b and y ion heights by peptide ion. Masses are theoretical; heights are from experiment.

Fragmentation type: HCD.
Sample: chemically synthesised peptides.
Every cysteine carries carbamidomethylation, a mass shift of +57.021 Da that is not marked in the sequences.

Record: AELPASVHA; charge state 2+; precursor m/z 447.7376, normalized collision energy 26
201.087	71	b2
227.114	18	y2
291.156	49	y6^2+
314.171	10	b3
326.182	2	y3
347.698	18	y7^2+
411.224	1	b4
413.214	5	y4
484.251	8	y5
581.304	100	y6
694.388	20	y7
805.420	1	b8
823.431	1	y8

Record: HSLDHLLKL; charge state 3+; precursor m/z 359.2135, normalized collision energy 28
132.102	35	y1
225.098	31	b2
243.686	1	y4^2+
260.197	49	y2
295.638	82	b5^2+
312.216	8	y5^2+
338.182	21	b3
352.180	55	b6^2+
369.729	2	y6^2+
373.281	20	y3
408.722	15	b7^2+
426.271	2	y7^2+
453.209	100	b4
469.787	9	y8^2+
472.769	22	b8^2+
486.365	11	y4
590.268	74	b5
623.424	3	y5
703.352	20	b6
738.451	7	y6
816.436	8	b7

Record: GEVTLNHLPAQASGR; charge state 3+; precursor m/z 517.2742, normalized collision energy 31
175.119	13	y1
187.071	51	b2
232.140	3	y2
259.638	2	y5^2+
286.140	8	b3
319.172	8	y3
343.683	14	y7^2+
387.187	6	b4
390.210	22	y4
400.225	2	y8^2+
468.754	9	y9^2+
516.777	39	b10^2+
518.268	17	y5
525.776	17	y10^2+
582.318	18	y11^2+
589.305	12	y6
632.841	60	y12^2+
682.376	35	y13^2+
686.358	100	y7
688.352	4	b14^2+
751.373	5	b7
799.442	13	y8
864.457	4	b8
936.501	7	y9
1050.544	2	y10

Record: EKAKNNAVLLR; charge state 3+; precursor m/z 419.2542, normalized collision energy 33
175.119	40	y1
201.147	2	y3^2+
288.203	23	y2
329.182	1	b3
401.287	100	y3
464.290	5	y8^2+
499.809	7	y9^2+
500.355	76	y4
563.856	2	y10^2+
571.393	21	y5
685.436	10	y6
756.400	2	b7
799.478	18	y7
927.573	1	y8

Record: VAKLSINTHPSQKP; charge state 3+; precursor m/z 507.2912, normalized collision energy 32
116.071	100	y1
171.113	15	b2
244.166	7	y2
278.658	6	y5^2+
299.208	7	b3
412.292	17	b4
454.733	3	y8^2+
459.256	6	y4
482.782	4	b9^2+
499.324	4	b5
511.275	6	y9^2+
554.791	21	y10^2+
556.309	34	y5
574.825	3	b11^2+
611.333	32	y11^2+
638.854	8	b12^2+
675.380	17	y12^2+
693.368	4	y6
702.902	11	b13^2+
710.899	8	y13^2+
827.499	5	b8
908.458	5	y8
964.557	4	b9
1108.575	6	y10

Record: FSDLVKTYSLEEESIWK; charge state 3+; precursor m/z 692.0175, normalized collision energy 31
147.113	56	y1
235.108	38	b2
333.192	58	y2
350.135	36	b3
446.276	12	y3
463.219	19	b4
533.308	37	y4
562.287	22	b5
642.311	11	y10^2+
662.351	37	y5
756.883	27	y12^2+
771.372	13	b13^2+
791.393	75	y6
806.417	38	y13^2+
920.472	100	y15^2+
963.988	49	y16^2+
1033.520	21	y8
1041.525	33	b9
1120.552	26	y9
1283.615	20	y10
1384.663	25	y11

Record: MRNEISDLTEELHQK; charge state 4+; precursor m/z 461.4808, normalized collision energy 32
147.113	16	y1
266.121	19	b4^2+
275.171	8	y2
288.149	5	b2
366.179	3	b6^2+
402.192	15	b3
412.230	20	y3
442.727	18	y7^2+
499.269	12	y8^2+
525.314	9	y4
531.234	100	b4
556.783	8	y9^2+
600.299	10	y10^2+
644.318	13	b5
654.357	19	y5
783.400	21	y6
846.377	8	b7
884.447	31	y7
997.531	3	y8

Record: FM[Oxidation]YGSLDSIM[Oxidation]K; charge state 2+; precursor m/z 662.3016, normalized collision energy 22
147.113	5	y1
294.148	7	y2
295.111	59	b2
407.232	1	y3
458.174	16	b3
494.264	10	y4
515.196	3	b4
515.250	2	y9^2+
588.767	14	y10^2+
602.228	3	b5
609.291	10	y5
715.312	4	b6
722.375	8	y6
809.407	9	y7
830.339	4	b7
866.429	31	y8
1029.492	100	y9
1176.527	2	y10
1177.490	2	b10

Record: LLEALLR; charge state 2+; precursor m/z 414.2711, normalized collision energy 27
175.119	6	y1
227.175	18	b2
288.203	5	y2
301.187	1	y5^2+
356.218	2	b3
357.729	1	y6^2+
401.287	10	y3
427.255	1	b4
472.324	23	y4
540.339	1	b5
601.367	100	y5
714.451	20	y6

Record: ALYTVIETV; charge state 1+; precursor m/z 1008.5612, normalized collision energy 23
219.134	4	y2
449.239	21	b4
461.261	8	y4
548.308	100	b5
560.329	8	y5
661.392	85	b6
790.435	63	b7
824.440	7	y7
891.482	51	b8

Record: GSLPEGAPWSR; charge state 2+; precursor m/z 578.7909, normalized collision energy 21
145.061	1	b2
258.145	2	b3
355.198	1	b4
450.222	100	y8^2+
484.240	1	b5
506.764	10	y9^2+
545.283	7	y4
612.299	3	b7
616.320	1	y5
673.342	4	y6
802.384	2	y7
899.437	23	y8

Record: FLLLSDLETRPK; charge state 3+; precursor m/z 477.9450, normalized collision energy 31
147.113	25	y1
244.166	37	y2
261.160	100	b2
372.224	16	y6^2+
400.267	9	y3
429.738	12	y7^2+
473.254	42	y8^2+
501.314	39	y4
529.796	57	y9^2+
586.338	93	y10^2+
594.835	18	b10^2+
630.357	30	y5
642.880	18	y11^2+
743.441	21	y6
858.468	26	y7
945.500	74	y8
1058.584	10	y9

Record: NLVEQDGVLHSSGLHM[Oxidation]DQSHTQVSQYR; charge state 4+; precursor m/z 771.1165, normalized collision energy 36
175.119	23	y1
228.134	100	b2
327.203	47	b3
509.757	12	y8^2+
553.273	48	y4
652.341	30	y5
705.320	11	y18^3+
780.400	38	y6
816.863	9	y13^2+
881.448	60	y7
919.088	9	y24^3+
945.432	17	y16^2+
988.948	31	y17^2+
988.960	31	b18^2+
1018.506	35	y8
1057.477	19	y18^2+
1105.538	44	y9
1105.564	44	b10
1114.019	9	y19^2+
1233.597	26	y10
1348.624	21	y11